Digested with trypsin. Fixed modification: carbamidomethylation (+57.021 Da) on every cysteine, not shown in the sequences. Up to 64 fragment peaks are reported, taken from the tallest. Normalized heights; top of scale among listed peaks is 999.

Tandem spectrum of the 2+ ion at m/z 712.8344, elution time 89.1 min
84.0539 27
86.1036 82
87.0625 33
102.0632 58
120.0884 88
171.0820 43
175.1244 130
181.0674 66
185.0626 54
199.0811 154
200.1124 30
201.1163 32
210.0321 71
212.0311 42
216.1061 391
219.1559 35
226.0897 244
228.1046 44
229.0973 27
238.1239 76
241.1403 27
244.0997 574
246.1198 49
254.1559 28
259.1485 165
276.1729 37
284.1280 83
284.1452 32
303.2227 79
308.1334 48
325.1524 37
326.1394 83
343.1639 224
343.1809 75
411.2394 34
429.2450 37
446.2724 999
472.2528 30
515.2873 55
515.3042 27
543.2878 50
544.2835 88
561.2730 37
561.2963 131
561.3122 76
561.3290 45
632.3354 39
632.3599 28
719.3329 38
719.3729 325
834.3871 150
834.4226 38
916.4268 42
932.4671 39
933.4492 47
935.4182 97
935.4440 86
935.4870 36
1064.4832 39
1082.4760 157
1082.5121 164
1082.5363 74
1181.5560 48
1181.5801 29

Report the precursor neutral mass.
M = (m/z − 1.00728) × 2 = 1423.654 Da.

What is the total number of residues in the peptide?
Length: 13 residues.

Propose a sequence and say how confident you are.
NEVFTDSAN(+0.98)GITR
Match probability: 99%

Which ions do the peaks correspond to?
y4 446.2724; y7 719.3729; b3 343.1639; y10 1082.5121; y8 834.3871; y5 561.2963; y9 935.4440; b3-NH3 326.1394; y5-H2O 543.2878; y6 632.3354; b3-H2O 325.1524; y4-NH3 429.2450; y11 1181.5801

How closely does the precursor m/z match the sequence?
The calculated m/z is 712.8362, so the error is -2.6 ppm.